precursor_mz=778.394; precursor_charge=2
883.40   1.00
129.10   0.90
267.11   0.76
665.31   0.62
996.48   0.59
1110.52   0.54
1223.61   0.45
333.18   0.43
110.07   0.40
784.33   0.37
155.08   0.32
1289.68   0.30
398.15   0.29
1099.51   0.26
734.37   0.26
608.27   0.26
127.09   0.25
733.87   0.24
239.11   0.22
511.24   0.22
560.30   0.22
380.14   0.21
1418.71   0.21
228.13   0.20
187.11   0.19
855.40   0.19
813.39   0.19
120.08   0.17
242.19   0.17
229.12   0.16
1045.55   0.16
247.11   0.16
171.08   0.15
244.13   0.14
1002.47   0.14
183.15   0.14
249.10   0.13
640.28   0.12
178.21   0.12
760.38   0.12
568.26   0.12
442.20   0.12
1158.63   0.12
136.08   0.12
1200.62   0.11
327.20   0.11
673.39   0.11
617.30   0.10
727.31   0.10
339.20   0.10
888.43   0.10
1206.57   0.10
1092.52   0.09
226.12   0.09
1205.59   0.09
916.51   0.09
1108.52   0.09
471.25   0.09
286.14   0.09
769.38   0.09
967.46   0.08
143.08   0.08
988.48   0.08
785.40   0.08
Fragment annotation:
110.07  imm(H)
228.13  IN internal
239.11  a2
242.19  LK internal
244.13  KD internal
249.10  b2-H2O
267.11  b2
327.20  VIN internal
333.18  y3
380.14  b3-H2O
398.15  b3
442.20  b8^2
471.25  NLKD internal
511.24  b4
560.30  y5
640.28  b5
673.39  y6
727.31  b6
733.87  b13^2
734.37  b13^2 isotope
769.38  precursor-H2O^2
784.33  b7
855.40  a8
883.40  b8
916.51  y9
996.48  b9
1045.55  y10
1092.52  b10-H2O
1110.52  b10
1158.63  y11
1205.59  b11-H2O
1206.57  b11-NH3
1223.61  b11
1289.68  y12
1418.71  y13
Ranking:
#1 HEMIESGVINLKDA [99%]
Mods: none
Intensity explained: 62%
Organism: Homo sapiens
Precursor neutral mass: 1554.773 Da
Stretches of unproven order: K12-D13

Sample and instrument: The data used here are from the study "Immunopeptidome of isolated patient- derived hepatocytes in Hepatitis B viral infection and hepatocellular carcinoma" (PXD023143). Sample species: Homo sapiens. The sample: extract: HLA-I bound peptides (immunoprecipitation). Was there a digestion step? No, the peptides were measured without protease treatment. Fragment spectra were generated by HCD and measured on Orbitrap Fusion Lumos.